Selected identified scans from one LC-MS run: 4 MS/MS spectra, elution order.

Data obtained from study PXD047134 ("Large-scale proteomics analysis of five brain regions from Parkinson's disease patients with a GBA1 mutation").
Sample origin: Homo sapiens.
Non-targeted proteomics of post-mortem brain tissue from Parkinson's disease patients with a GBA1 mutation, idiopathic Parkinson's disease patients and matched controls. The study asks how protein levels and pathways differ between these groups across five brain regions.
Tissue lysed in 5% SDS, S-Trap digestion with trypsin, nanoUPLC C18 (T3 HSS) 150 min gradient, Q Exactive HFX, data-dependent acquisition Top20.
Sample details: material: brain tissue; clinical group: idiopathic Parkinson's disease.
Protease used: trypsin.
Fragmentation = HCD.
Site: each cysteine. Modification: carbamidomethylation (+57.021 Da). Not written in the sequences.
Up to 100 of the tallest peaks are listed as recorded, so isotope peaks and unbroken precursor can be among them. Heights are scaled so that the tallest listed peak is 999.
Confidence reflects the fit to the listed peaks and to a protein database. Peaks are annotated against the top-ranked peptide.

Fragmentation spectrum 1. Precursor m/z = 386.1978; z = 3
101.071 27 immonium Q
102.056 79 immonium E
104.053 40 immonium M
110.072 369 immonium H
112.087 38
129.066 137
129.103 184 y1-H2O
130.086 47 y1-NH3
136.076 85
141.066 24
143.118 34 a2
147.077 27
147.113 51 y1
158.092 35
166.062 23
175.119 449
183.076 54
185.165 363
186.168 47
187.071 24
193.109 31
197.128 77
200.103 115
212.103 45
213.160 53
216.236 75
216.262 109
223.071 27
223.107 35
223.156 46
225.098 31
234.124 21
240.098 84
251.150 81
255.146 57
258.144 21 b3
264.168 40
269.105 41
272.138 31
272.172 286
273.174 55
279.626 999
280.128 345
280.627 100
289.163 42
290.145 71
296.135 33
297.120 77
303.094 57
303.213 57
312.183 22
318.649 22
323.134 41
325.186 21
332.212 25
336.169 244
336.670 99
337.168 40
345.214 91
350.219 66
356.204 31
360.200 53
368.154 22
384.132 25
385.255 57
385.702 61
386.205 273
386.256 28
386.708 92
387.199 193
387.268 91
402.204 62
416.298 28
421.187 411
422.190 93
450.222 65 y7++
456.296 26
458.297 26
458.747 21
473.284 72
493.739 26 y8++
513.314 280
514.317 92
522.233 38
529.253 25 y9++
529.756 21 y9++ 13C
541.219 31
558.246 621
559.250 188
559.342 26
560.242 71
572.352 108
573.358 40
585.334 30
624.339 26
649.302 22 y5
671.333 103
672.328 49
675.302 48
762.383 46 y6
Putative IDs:
1) VASHINEMQK [0.90]

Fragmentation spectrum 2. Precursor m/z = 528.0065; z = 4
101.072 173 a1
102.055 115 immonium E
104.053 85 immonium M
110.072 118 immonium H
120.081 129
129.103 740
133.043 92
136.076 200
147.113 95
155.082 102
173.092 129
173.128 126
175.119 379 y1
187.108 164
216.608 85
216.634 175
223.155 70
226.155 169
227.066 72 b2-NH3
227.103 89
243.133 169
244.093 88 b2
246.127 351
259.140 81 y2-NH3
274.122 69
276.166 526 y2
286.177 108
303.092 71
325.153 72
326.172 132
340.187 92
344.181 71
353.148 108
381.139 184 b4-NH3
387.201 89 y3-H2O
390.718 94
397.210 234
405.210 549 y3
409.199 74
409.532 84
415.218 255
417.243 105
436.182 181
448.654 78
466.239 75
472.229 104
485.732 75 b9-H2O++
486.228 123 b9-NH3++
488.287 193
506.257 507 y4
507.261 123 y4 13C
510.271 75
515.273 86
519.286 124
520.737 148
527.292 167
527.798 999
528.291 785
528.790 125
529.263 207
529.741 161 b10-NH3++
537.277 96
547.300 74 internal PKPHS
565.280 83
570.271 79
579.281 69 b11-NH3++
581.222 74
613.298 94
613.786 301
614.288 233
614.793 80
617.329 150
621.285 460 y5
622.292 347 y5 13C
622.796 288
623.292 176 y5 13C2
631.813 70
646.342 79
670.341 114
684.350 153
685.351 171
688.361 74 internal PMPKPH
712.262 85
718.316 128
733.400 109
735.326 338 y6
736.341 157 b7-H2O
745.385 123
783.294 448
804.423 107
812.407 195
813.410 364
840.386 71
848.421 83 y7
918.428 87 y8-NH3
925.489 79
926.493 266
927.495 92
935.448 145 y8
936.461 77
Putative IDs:
1) QDGPMPKPHSVSLNDTETR [0.99]
Another precursor seems to contribute: KLQFAAGYR, charge 2, m/z 527.30; its peaks: 466.239: y4, 537.277: y5, 684.350: y6, 812.407: y7, 925.489: y8

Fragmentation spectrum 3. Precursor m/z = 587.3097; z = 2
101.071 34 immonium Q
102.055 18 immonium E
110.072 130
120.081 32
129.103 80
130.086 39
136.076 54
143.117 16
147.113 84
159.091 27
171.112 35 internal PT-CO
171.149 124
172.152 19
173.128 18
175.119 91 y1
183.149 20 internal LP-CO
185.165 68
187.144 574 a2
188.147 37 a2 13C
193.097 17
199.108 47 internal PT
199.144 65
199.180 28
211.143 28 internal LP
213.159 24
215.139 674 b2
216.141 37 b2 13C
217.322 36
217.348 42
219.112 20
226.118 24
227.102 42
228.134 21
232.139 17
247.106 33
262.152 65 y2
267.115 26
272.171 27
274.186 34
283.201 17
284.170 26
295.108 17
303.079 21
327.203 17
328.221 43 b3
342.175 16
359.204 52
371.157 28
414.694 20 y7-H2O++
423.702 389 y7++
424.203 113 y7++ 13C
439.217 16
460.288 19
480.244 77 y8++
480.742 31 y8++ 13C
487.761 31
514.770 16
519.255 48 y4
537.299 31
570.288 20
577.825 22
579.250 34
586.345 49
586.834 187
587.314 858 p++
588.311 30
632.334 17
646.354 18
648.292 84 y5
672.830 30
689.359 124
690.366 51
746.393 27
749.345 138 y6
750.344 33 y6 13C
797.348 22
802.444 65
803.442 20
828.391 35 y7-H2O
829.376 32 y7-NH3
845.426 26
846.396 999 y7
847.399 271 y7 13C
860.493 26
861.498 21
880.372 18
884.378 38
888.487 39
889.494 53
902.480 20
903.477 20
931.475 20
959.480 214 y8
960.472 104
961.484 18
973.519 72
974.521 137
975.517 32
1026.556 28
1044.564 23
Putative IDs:
1) TLLPTEQESR [0.99]

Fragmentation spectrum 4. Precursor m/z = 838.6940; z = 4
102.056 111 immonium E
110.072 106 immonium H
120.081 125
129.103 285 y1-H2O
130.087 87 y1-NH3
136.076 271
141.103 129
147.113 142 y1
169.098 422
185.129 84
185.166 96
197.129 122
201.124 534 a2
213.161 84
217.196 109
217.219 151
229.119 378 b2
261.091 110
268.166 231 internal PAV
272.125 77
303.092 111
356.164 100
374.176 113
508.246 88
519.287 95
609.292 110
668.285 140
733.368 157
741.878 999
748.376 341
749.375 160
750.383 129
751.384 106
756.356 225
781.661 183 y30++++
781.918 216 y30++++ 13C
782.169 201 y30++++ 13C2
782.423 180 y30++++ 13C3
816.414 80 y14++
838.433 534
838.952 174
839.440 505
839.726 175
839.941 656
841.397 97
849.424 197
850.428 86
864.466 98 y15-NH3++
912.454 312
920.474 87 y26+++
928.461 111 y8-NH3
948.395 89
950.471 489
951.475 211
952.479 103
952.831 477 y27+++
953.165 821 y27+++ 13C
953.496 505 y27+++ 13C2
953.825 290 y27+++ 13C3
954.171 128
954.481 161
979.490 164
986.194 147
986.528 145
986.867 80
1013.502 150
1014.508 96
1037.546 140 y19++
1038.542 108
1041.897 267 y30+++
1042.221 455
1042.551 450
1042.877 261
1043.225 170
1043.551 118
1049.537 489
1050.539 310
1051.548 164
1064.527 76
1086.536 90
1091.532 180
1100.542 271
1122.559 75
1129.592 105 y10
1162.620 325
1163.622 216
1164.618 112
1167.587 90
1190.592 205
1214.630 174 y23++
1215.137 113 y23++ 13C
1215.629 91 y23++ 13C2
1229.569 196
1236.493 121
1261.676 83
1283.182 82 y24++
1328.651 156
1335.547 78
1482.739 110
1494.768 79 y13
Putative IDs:
1) VEPAVPGHHGLALGNSALHHLDALDQLLEEAK [0.90]